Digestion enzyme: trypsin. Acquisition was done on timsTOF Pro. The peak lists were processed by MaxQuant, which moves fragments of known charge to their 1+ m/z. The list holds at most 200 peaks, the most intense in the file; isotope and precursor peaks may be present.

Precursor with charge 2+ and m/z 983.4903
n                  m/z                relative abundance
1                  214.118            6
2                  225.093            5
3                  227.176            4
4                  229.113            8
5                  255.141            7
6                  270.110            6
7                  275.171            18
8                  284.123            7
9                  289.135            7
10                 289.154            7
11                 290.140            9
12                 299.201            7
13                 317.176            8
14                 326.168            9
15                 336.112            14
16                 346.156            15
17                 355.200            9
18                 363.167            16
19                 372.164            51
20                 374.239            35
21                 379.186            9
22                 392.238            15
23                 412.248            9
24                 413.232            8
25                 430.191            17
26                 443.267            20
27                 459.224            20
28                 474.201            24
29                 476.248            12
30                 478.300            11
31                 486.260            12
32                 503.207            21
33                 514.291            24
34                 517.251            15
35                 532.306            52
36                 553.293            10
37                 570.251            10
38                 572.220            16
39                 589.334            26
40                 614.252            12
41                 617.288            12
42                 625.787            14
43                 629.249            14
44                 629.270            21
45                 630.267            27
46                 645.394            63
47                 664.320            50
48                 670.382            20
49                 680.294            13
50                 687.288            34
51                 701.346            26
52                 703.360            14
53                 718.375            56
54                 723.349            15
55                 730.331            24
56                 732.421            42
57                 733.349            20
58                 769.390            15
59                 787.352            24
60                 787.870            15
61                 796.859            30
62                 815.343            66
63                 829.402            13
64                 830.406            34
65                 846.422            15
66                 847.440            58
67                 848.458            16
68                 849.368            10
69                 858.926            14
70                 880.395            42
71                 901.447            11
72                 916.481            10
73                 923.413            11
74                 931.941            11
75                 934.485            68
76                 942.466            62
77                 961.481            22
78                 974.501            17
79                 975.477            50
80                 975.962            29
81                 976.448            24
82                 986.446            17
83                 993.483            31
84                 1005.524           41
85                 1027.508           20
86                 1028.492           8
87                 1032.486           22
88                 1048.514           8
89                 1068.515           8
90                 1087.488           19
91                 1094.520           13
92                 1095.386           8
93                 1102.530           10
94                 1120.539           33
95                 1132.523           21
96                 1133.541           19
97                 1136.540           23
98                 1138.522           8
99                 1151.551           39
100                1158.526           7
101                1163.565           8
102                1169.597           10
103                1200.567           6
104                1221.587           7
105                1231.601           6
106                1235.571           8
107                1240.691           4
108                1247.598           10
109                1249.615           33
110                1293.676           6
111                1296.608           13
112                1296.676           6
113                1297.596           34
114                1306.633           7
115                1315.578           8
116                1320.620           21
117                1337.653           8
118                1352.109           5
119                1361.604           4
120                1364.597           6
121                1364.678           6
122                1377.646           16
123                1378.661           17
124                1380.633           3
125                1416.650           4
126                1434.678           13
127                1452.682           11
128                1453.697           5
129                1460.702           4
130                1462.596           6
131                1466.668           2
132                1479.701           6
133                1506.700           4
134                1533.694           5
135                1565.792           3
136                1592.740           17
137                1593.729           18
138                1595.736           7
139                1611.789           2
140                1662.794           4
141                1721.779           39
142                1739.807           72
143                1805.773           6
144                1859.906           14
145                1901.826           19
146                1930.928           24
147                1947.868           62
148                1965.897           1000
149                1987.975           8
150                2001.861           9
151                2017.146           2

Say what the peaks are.
227.18  b2+
275.17  y2+
363.17  int(FSQ)
374.24  b3+
443.27  b4-H2O+
459.22  y9-NH3++
476.25  int(LFSQ)
514.29  y5-H2O+
532.31  y5+
589.33  b5+
645.39  y6+
701.35  b6-NH3+
718.38  b6+
732.42  y7+
787.87  y15-H2O++
796.86  y15++
829.40  b7-NH3+
846.42  b7+
847.44  y8+
916.48  y9-H2O+
934.49  y9+
961.48  b8+
974.50  p-H2O++
1005.52  y10+
1032.49  b9+
1102.53  y11-H2O+
1120.54  y11+
1231.60  y12-NH3+
1377.65  y13+
1416.65  b13-H2O+
1434.68  b13+
1592.74  y15+
1721.78  y16-H2O+
1739.81  y16+

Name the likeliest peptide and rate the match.
LLFSQEQDASN(deam)SLGSLQK (0.99)